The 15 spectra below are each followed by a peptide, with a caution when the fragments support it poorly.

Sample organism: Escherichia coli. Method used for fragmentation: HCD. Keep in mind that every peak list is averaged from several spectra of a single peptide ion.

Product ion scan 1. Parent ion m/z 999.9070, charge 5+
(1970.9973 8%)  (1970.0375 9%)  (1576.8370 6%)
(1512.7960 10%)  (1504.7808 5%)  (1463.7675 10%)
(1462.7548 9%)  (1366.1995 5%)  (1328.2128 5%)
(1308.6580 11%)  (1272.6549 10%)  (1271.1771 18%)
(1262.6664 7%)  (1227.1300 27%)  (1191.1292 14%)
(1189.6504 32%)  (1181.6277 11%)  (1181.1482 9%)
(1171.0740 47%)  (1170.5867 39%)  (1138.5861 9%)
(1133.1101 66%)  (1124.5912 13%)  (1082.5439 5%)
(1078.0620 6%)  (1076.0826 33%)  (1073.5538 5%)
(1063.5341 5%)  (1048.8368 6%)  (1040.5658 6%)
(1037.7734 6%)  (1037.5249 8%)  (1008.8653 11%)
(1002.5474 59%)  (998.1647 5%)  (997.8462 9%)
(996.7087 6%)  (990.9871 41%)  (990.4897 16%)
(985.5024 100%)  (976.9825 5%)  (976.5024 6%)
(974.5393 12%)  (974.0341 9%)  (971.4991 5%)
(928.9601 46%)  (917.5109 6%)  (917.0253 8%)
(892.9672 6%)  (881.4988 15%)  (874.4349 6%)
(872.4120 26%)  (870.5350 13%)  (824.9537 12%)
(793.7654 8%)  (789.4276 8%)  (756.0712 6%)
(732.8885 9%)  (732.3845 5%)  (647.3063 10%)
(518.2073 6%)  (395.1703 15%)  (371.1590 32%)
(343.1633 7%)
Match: ADHAPHVEIERLEMDIIPSGELYLN[Deamidated]FGN[Deamidated]ALALHLNDDGIQLQRR
Est. probability: 0.90
Share of listed intensity explained: 50%
Annotated peaks:
343.1633 int. LND
371.1590 int. PSGE
395.1703 b_4+
647.3063 int. PSGELY
732.8885 y_12++
789.4276 y_13++
824.9537 y_14++
870.5350 y_7+
872.4120 b_15++
881.4988 y_15++
917.0253 y_16++
928.9601 b_16++
974.5393 y_17++
976.5024 b_17-H2O++
976.9825 b_17-NH3++
985.5024 b_17++
997.8462 b_26+++
998.1647 b_26+++ isotope
1082.5439 y_9-H2O+
1170.5867 b_21++
1171.0740 b_21++ isotope
1181.6277 y_21-H2O++
1227.1300 b_22++
1308.6580 b_23++
1504.7808 y_27-H2O++
1970.0375 b_17+

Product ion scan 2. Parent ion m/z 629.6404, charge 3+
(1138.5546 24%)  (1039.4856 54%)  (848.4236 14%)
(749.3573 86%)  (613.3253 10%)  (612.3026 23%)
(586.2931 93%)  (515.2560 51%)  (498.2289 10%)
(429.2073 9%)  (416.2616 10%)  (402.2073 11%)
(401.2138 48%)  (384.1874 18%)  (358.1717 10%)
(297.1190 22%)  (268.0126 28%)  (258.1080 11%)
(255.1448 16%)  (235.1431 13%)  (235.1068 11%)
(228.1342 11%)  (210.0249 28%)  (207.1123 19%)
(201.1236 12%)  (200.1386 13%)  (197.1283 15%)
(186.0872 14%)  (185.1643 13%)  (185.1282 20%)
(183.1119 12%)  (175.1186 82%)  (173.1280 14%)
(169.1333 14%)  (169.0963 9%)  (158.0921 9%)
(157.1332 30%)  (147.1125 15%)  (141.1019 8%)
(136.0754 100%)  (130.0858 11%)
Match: ALLMHGTEGEVYANPQ[Deamidated]R
Est. probability: 0.70
Other possibilities: ALLMHGTEGEVYAN[Deamidated]PQR [0.15]
Localization is not certain.
Species: Escherichia coli
Annotated peaks (best match):
136.0754 imm Y
157.1332 a_2+
158.0921 y_1-NH3+
175.1186 y_1+
185.1282 b_2+
186.0872 int. AN
207.1123 int. YA-CO
235.1068 int. YA
384.1874 y_3-NH3+
401.2138 y_3+
498.2289 y_4-NH3+
515.2560 y_4+
586.2931 y_5+
749.3573 y_6+
848.4236 y_7+
1039.4856 b_10+
1138.5546 b_11+

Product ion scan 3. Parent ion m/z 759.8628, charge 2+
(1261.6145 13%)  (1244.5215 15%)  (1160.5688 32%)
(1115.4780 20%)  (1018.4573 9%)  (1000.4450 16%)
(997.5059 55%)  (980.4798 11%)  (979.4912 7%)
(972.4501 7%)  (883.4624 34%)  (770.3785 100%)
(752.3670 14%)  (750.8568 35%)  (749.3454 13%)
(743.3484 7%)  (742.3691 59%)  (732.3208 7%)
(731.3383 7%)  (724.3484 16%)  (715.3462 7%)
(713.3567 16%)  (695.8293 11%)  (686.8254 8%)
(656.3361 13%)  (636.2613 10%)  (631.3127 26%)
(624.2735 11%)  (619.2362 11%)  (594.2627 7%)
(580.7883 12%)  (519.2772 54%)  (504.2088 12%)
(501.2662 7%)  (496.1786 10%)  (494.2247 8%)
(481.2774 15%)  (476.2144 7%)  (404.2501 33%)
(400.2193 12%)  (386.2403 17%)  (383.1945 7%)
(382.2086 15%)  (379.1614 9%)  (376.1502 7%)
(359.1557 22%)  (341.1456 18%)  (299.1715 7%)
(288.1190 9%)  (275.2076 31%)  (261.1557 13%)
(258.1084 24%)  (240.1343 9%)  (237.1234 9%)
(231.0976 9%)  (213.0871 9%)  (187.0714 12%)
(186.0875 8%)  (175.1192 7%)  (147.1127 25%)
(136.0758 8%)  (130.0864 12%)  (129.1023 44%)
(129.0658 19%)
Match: AGETYNIGGHN[Deamidated]EKK
Est. probability: 0.99
Share of listed intensity explained: 78%
Species: Escherichia coli
Annotated peaks:
129.0658 b_2+
129.1023 y_1-H2O+
130.0864 y_1-NH3+
136.0758 imm Y
147.1127 y_1+
187.0714 int. GE
213.0871 int. ET-H2O
231.0976 int. ET
258.1084 b_3+
275.2076 y_2+
288.1190 int. GET
341.1456 b_4-H2O+
359.1557 b_4+
379.1614 int. TYN
386.2403 y_3-H2O+
404.2501 y_3+
501.2662 y_4-H2O+
504.2088 b_5-H2O+
519.2772 y_4+
580.7883 y_10++
619.2362 b_6-NH3+
631.3127 y_11++
636.2613 b_6+
656.3361 y_5+
695.8293 y_12++
713.3567 y_6+
724.3484 y_13++
731.3383 b_7-H2O+
732.3208 b_7-NH3+
749.3454 b_7+
750.8568 parent-H2O++
752.3670 y_7-H2O+
770.3785 y_7+
883.4624 y_8+
972.4501 a_10+
979.4912 y_9-H2O+
980.4798 y_9-NH3+
997.5059 y_9+
1000.4450 b_10+
1115.4780 b_11+
1160.5688 y_10+
1244.5215 b_12+
1261.6145 y_11+

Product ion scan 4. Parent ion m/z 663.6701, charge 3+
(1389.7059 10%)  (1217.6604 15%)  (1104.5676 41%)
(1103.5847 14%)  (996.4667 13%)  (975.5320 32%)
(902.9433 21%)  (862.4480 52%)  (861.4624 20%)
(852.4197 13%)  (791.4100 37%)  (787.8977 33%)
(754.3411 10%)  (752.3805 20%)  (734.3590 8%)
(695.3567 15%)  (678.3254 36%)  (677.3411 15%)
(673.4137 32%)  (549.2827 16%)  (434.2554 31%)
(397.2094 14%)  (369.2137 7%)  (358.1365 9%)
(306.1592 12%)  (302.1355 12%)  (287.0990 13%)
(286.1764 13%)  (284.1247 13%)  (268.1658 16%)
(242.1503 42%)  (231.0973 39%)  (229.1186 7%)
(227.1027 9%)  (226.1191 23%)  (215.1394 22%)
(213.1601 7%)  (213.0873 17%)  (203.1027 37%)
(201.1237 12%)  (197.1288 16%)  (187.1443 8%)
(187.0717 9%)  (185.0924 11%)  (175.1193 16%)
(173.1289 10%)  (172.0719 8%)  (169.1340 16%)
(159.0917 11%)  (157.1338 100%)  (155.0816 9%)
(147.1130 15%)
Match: ALTEANGDIELAIEN[Deamidated]MRK
Est. probability: 0.99
Share of listed intensity explained: 74%
Species: Escherichia coli
Annotated peaks:
147.1130 y_1+
157.1338 a_2+
172.0719 int. NG
187.1443 int. LT-CO
197.1288 int. LT-H2O
201.1237 int. DI-CO
203.1027 int. TE-CO
213.0873 int. TE-H2O
215.1394 int. LT
229.1186 int. DI
231.0973 int. TE
268.1658 b_3-H2O+
284.1247 int. TEA-H2O
286.1764 b_3+
287.0990 int. NGD
302.1355 int. TEA
358.1365 int. ANGD
397.2094 b_4-H2O+
434.2554 y_3+
549.2827 y_4+
678.3254 y_5+
695.3567 y_12++
752.3805 y_13++
754.3411 b_8-H2O+
787.8977 y_14++
791.4100 y_6+
852.4197 y_15++
862.4480 y_7+
902.9433 y_16++
975.5320 y_8+
996.4667 b_10-H2O+
1104.5676 y_9+
1217.6604 y_10+
1389.7059 y_12+

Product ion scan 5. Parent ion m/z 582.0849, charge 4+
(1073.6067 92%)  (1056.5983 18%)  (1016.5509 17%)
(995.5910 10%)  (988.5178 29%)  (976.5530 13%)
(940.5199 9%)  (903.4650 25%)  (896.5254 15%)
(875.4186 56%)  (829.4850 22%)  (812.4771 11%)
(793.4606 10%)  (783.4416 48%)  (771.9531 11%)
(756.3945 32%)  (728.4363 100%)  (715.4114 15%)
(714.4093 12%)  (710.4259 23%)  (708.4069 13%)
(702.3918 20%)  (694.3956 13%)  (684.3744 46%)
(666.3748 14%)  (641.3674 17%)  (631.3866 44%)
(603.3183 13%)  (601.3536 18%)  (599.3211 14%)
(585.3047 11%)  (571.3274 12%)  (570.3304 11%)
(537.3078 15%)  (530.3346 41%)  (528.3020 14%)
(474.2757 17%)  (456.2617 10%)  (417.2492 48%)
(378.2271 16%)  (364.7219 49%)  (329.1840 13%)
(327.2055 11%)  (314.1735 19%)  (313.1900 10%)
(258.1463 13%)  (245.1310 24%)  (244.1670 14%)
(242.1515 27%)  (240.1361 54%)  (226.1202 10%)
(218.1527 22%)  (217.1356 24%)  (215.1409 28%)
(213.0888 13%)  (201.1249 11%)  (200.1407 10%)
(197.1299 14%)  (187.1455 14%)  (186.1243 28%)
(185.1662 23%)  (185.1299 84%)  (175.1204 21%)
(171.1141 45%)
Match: ALEAGKNVLVEKPFTPTLAQAK
Est. probability: 0.99
Share of listed intensity explained: 67%
Species: Escherichia coli
Annotated peaks:
185.1299 b_2+
186.1243 int. GK
187.1455 int. TL-CO
197.1299 int. TL-H2O
200.1407 y_2-H2O+
201.1249 y_2-NH3+
215.1409 int. TL
217.1356 int. PF-CO
218.1527 y_2+
240.1361 int. EK-H2O
245.1310 int. PF
258.1463 int. EK
313.1900 int. LAQ
314.1735 b_3+
327.2055 int. NVL
329.1840 y_3-NH3+
364.7219 y_7++
417.2492 y_4+
474.2757 int. KPFT
528.3020 y_10-H2O++
530.3346 y_5+
537.3078 y_10++
570.3304 b_6+
601.3536 y_11++
631.3866 y_6+
684.3744 b_7+
710.4259 y_7-H2O+
714.4093 y_20+++
715.4114 y_13++
728.4363 y_7+
771.9531 y_14++
783.4416 b_8+
829.4850 y_8+
896.5254 b_9+
976.5530 y_9+
995.5910 b_10+
1073.6067 y_10+

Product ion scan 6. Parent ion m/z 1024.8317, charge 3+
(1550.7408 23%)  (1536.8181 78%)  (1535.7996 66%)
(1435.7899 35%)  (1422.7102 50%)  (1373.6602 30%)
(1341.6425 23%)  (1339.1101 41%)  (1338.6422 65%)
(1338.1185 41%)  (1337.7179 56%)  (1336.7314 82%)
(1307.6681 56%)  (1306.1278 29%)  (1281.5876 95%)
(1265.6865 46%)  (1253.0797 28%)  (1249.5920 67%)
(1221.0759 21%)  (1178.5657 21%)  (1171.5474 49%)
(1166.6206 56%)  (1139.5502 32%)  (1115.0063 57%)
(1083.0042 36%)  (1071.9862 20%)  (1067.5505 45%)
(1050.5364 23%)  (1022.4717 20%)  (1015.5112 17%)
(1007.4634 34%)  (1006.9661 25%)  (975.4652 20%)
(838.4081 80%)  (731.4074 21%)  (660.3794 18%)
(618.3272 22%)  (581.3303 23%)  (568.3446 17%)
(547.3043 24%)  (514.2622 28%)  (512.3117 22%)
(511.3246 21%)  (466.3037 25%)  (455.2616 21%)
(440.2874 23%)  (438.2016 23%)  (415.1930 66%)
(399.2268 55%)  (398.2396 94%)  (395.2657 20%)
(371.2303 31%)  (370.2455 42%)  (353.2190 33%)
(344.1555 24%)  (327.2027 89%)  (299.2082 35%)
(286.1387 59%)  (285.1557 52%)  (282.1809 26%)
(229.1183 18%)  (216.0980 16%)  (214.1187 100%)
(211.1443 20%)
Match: AAALALGYLSEAEFDSWVRPEQMVGSM[Oxidation]K
Est. probability: 0.80
Other possibilities: AAALALGYLSEAEFDSWVRPEQM[Oxidation]VGSMK [0.10]
Localization is not certain.
Species: Escherichia coli
Annotated peaks (best match):
214.1187 b_3+
299.2082 a_4+
327.2027 b_4+
370.2455 a_5+
398.2396 b_5+
438.2016 y_4+
511.3246 b_6+
568.3446 b_7+
731.4074 b_8+
1006.9661 y_17++
1007.4634 y_17++ isotope
1022.4717 y_9+
1083.0042 y_19-CH4SO++
1115.0063 y_19++
1139.5502 y_20-CH4SO++
1171.5474 y_20++
1178.5657 y_10+
1221.0759 y_21-CH4SO++
1249.5920 y_22-CH4SO++
1253.0797 y_21++
1281.5876 y_22++
1306.1278 y_23-CH4SO++
1338.1185 y_23++
1338.6422 y_23++ isotope
1341.6425 y_24-CH4SO++
1373.6602 y_24++
1550.7408 y_13+

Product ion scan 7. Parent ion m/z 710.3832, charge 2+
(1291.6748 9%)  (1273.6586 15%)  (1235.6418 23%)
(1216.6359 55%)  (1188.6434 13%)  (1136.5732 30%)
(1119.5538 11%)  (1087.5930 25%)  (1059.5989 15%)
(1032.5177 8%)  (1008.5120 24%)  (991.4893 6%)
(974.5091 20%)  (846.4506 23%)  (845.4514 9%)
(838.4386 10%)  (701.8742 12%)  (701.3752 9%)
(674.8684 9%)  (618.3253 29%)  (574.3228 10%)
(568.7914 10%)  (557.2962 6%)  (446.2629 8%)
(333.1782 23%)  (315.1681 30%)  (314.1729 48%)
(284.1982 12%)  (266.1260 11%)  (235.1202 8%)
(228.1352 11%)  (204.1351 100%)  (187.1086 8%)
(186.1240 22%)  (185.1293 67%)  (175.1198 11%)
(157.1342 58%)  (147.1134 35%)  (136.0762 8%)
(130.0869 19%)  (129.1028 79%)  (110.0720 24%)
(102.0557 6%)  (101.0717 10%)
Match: ALVQYRDQLEGK
Est. probability: 0.99
Share of listed intensity explained: 86%
Species: Escherichia coli
Annotated peaks:
101.0717 imm Q
102.0557 imm E
129.1028 y_1-H2O+
130.0869 y_1-NH3+
136.0762 imm Y
147.1134 y_1+
157.1342 a_2+
185.1293 b_2+
186.1240 y_2-H2O+
187.1086 y_2-NH3+
204.1351 y_2+
228.1352 int. VQ
284.1982 b_3+
315.1681 y_3-H2O+
333.1782 y_3+
446.2629 y_4+
568.7914 y_9++
574.3228 y_5+
618.3253 y_10++
674.8684 y_11++
701.3752 parent-H2O++
701.8742 parent-NH3++
845.4514 y_7+
846.4506 b_7+
974.5091 b_8+
991.4893 y_8-NH3+
1008.5120 y_8+
1059.5989 a_9+
1087.5930 b_9+
1119.5538 y_9-NH3+
1136.5732 y_9+
1188.6434 a_10+
1216.6359 b_10+
1235.6418 y_10+
1273.6586 b_11+

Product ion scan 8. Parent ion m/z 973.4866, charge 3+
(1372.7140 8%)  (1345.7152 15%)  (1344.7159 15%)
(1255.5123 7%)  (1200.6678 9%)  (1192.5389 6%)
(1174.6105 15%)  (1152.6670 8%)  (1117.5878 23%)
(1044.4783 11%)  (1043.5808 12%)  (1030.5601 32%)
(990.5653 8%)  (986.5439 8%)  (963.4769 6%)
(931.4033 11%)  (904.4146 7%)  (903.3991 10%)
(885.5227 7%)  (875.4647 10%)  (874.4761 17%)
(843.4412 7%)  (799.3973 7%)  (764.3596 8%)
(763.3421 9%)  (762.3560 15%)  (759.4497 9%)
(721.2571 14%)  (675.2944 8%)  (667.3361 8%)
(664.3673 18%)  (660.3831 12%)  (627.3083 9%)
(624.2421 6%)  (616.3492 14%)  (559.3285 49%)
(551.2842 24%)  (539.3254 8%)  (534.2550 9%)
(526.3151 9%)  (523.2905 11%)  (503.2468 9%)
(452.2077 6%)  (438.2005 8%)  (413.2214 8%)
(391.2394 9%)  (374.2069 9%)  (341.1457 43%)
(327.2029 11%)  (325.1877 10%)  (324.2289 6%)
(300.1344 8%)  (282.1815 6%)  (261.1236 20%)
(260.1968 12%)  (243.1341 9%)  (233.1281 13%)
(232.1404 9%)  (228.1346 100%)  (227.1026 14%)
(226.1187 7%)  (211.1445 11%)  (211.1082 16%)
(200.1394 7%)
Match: AGLDAGSGAVMVALN[Deamidated]SLN[Deamidated]GTPATSDSWLLK
Est. probability: 0.60
Annotated peaks:
260.1968 y_2+
799.3973 b_10+
1117.5878 y_10+
1200.6678 y_11-H2O+
1372.7140 y_13-H2O+

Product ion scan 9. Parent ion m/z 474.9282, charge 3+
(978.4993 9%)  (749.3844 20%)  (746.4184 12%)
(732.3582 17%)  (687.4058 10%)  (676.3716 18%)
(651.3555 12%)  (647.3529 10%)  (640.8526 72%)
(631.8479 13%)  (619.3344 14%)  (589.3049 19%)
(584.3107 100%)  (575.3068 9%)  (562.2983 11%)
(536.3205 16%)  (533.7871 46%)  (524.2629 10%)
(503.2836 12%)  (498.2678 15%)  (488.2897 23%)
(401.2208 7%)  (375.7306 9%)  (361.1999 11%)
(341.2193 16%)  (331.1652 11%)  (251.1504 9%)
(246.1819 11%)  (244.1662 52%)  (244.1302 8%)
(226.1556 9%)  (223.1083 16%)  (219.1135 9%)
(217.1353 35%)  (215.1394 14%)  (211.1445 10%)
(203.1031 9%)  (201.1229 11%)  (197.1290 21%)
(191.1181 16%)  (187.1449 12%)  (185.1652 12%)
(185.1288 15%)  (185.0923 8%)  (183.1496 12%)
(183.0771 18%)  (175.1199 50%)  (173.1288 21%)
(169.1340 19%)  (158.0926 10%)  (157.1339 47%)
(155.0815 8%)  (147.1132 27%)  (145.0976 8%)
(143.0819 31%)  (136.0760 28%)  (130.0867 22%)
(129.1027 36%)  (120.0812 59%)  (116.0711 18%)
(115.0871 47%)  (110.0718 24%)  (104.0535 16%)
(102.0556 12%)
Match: AALTATSRDTFIR
Est. probability: 0.99
Share of listed intensity explained: 38%
Annotated peaks:
115.0871 a_2+
120.0812 imm F
143.0819 b_2+
158.0926 y_1-NH3+
175.1199 y_1+
498.2678 y_8++
533.7871 y_9++
536.3205 y_4+
575.3068 y_10-H2O++
584.3107 y_10++
631.8479 y_11-H2O++
640.8526 y_11++
676.3716 y_12++
978.4993 y_8-NH3+

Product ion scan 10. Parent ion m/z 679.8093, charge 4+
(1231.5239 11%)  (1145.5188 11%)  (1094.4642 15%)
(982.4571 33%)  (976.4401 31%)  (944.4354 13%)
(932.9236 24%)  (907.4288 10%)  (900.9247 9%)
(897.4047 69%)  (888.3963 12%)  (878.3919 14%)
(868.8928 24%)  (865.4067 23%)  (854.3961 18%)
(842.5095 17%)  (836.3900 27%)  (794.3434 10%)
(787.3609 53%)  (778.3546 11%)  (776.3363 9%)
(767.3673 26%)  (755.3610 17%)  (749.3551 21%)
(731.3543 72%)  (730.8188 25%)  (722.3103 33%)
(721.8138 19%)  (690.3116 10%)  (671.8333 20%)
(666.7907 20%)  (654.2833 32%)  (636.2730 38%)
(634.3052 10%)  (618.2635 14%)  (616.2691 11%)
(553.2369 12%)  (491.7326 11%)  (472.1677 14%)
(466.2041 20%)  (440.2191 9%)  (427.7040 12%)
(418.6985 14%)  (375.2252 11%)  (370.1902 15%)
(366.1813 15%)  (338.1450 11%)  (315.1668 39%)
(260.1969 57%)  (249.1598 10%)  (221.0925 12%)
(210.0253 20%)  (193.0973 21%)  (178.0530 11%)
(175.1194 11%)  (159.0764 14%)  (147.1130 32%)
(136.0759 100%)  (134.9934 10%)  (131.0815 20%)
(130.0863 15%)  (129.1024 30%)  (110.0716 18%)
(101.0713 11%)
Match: AEHQSTLSAGYLQSHTDMPGN[Deamidated]DDLK
Est. probability: 0.90
Share of listed intensity explained: 41%
Annotated peaks:
101.0713 imm Q
110.0716 imm H
129.1024 y_1-H2O+
130.0863 y_1-NH3+
136.0759 imm Y
147.1130 y_1+
260.1969 y_2+
338.1450 b_3+
375.2252 y_3+
418.6985 b_8-H2O++
427.7040 b_8++
466.2041 b_4+
491.7326 b_10++
553.2369 b_5+
636.2730 b_6-H2O+
654.2833 b_6+
749.3551 b_7-H2O+
767.3673 b_7+
836.3900 b_8-H2O+
854.3961 b_8+
907.4288 b_9-H2O+
982.4571 b_10+
1145.5188 b_11+

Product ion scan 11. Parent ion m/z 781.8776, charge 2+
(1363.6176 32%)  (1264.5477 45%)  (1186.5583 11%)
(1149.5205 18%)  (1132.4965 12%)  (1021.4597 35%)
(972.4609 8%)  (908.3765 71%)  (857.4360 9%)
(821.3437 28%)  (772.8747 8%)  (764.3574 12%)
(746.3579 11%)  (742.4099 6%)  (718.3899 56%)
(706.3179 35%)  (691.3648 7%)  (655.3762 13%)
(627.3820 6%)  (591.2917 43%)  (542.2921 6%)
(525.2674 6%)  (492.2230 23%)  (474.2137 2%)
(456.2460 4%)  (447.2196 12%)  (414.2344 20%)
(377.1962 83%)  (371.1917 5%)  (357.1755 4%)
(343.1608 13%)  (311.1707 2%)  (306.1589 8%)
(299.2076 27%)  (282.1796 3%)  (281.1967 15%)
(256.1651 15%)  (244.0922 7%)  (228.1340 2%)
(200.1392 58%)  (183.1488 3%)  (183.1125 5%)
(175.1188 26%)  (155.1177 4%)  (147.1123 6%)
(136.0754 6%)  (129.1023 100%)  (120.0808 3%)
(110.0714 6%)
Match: AKVDQLSN[Deamidated]DVN[Deamidated]AMR
Est. probability: 0.99
Share of listed intensity explained: 74%
Species: Escherichia coli
Annotated peaks:
175.1188 y_1+
183.1125 b_2-NH3+
200.1392 b_2+
244.0922 int. DQ
281.1967 b_3-H2O+
282.1796 b_3-NH3+
299.2076 b_3+
306.1589 y_2+
343.1608 int. VDQ
357.1755 int. DQL
377.1962 y_3+
414.2344 b_4+
456.2460 int. VDQL
474.2137 y_4-H2O+
492.2230 y_4+
525.2674 b_5-NH3+
542.2921 b_5+
591.2917 y_5+
627.3820 a_6+
655.3762 b_6+
706.3179 y_6+
742.4099 b_7+
746.3579 y_13++
772.8747 parent-H2O++
821.3437 y_7+
857.4360 b_8+
908.3765 y_8+
972.4609 b_9+
1021.4597 y_9+
1132.4965 y_10-NH3+
1149.5205 y_10+
1186.5583 b_11+
1264.5477 y_11+
1363.6176 y_12+

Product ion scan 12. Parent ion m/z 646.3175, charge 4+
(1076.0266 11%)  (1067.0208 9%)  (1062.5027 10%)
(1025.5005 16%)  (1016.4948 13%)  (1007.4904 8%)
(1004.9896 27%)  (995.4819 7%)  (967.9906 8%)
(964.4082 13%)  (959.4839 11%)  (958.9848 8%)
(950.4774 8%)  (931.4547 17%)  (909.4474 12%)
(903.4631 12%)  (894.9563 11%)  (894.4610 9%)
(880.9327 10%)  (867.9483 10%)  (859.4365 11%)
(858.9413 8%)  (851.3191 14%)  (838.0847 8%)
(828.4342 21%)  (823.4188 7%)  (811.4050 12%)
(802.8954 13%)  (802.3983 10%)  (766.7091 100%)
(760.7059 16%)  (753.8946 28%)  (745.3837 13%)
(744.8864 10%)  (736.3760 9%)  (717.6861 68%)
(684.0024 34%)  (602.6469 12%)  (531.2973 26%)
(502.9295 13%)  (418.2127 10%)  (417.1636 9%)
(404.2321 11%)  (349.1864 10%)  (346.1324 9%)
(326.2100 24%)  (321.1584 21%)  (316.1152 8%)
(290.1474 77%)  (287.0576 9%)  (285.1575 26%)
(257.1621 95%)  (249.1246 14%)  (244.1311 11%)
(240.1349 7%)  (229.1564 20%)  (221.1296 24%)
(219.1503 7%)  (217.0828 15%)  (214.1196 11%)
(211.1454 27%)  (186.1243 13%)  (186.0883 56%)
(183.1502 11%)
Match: AGGVFTDEAIDAYIALRREEDDR
Est. probability: 0.90
Share of listed intensity explained: 66%
Species: Escherichia coli
Annotated peaks:
186.0883 b_3+
214.1196 int. GGV
217.0828 int. TD
221.1296 int. FT-CO
249.1246 int. FT
257.1621 a_4+
285.1575 b_4+
290.1474 y_2+
316.1152 int. DEA
346.1324 int. TDE
417.1636 int. TDEA
502.9295 y_12+++
602.6469 y_15+++
684.0024 y_17+++
717.6861 y_18+++
744.8864 y_12-H2O++
745.3837 y_12-NH3++
753.8946 y_12++
766.7091 y_19+++
802.3983 y_13-H2O++
802.8954 y_13-NH3++
811.4050 y_13++
858.9413 y_14-H2O++
859.4365 y_14-NH3++
867.9483 y_14++
894.4610 y_15-H2O++
894.9563 y_15-NH3++
903.4631 y_15++
958.9848 y_16-H2O++
959.4839 y_16-H2O++ isotope
967.9906 y_16++
1025.5005 y_17++
1067.0208 y_18-H2O++
1076.0266 y_18++

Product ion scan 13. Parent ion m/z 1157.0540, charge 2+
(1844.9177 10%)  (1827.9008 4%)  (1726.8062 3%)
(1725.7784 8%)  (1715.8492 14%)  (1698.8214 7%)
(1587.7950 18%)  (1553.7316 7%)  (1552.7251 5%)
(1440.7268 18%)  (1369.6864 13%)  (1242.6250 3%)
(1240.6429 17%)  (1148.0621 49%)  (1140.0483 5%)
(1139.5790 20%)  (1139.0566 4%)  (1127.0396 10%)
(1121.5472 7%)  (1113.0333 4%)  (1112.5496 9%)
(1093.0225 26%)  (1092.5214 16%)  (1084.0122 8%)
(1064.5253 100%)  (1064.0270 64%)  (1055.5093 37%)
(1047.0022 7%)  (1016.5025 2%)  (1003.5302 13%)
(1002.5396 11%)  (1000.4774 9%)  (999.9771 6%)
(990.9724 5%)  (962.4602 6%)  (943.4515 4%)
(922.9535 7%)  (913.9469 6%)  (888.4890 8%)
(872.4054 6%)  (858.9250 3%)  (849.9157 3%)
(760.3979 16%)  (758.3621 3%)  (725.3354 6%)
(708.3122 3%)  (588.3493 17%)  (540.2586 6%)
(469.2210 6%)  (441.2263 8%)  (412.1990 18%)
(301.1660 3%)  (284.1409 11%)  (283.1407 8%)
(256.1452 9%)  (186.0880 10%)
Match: ANPWQ[Deamidated]QFAETHNKGDRVEGK
Est. probability: 0.70
Other possibilities: ANPWQQ[Deamidated]FAETHNKGDRVEGK [0.25]
Localization is not certain.
Species: Escherichia coli
Annotated peaks (best match):
186.0880 b_2+
256.1452 int. PW-CO
283.1407 b_3+
284.1409 int. PW
441.2263 a_4+
469.2210 b_4+
588.3493 y_5+
708.3122 b_6-H2O+
760.3979 y_7+
849.9157 y_15-NH3++
888.4890 y_8+
913.9469 y_16-H2O++
922.9535 y_16++
990.9724 b_17++
1002.5396 y_9+
1003.5302 y_9+ isotope
1055.5093 b_18++
1064.5253 y_18++
1084.0122 b_19++
1112.5496 y_19-H2O++
1113.0333 y_19-NH3++
1121.5472 y_19++
1148.0621 parent-H2O++
1240.6429 y_11+
1369.6864 y_12+
1440.7268 y_13+
1553.7316 b_13+
1587.7950 y_14+
1698.8214 y_15-NH3+
1715.8492 y_15+
1725.7784 b_15+
1726.8062 b_15+ isotope
1844.9177 y_16+

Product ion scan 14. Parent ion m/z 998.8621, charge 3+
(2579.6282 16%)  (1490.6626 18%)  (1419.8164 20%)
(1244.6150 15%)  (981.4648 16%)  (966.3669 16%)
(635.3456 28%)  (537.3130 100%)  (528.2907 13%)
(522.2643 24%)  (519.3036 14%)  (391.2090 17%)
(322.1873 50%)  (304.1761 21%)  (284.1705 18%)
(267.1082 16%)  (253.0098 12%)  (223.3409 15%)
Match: ALHEAIGDIMVSVHTGN[Deamidated]GSIDLIIPGVHK
Est. probability: 0.60
Annotated peaks:
267.1082 int. HE
284.1705 y_2+
304.1761 b_3-H2O+
322.1873 b_3+
391.2090 int. PGVH
522.2643 b_5+
537.3130 y_5+
635.3456 b_6+

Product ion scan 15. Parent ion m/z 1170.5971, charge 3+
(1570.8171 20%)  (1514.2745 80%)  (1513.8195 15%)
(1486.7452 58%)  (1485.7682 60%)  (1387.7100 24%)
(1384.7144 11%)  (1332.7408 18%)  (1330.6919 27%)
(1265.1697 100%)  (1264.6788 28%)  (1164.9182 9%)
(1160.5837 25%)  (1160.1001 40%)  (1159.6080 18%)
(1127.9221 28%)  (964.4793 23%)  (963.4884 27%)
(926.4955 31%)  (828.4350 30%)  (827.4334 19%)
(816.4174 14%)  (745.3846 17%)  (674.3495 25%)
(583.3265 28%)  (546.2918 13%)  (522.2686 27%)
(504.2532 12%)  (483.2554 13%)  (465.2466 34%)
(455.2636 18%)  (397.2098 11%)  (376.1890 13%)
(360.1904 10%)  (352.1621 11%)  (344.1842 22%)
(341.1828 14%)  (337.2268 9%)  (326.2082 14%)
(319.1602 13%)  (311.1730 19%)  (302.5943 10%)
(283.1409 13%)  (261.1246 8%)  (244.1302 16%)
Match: AGPGSLGPVN[Deamidated]MPIPVVIDRTVAAMSDFAAGANIDGK
Est. probability: 0.90
Share of listed intensity explained: 63%
Species: Escherichia coli
Annotated peaks:
283.1409 b_4+
319.1602 y_3+
352.1621 b_5-H2O+
455.2636 a_6+
465.2466 b_6-H2O+
483.2554 b_6+
522.2686 b_7-H2O+
546.2918 y_5+
674.3495 y_7+
745.3846 y_8+
816.4174 y_9+
963.4884 y_10+
964.4793 b_11-H2O+
1127.9221 y_34+++
1159.6080 y_23++
1160.1001 y_23++ isotope
1160.5837 y_23++ 2nd isotope
1164.9182 parent-NH3+++
1264.6788 y_25++
1265.1697 b_26-H2O++
1387.7100 y_27++
1485.7682 y_29++
1514.2745 y_30++
1570.8171 y_31++